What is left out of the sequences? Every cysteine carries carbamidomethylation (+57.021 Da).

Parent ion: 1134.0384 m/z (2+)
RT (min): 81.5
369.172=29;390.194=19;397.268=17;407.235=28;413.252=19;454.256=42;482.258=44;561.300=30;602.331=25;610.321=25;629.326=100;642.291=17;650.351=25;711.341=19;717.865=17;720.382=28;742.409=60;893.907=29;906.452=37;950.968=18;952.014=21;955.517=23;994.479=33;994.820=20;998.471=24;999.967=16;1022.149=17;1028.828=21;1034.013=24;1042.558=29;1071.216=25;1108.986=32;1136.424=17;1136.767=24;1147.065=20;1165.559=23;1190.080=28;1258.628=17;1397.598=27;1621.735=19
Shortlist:
* (+26.02)-LGDGLFLQCCEEVAELYPK: 40%
Observed mass: 2266.062 Da
Explained peaks:
629.326 → b6
742.409 → b7
482.258 → b5
369.172 → b4
720.382 → y6
1397.598 → y11

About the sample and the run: The sample is from Homo sapiens. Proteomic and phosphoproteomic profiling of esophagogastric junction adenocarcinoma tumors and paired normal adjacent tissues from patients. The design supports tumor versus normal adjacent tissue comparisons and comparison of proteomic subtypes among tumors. Sample details: material: esophagogastric junction tissue. Proteolytic enzyme: trypsin. Acquisition instrument: autoflex.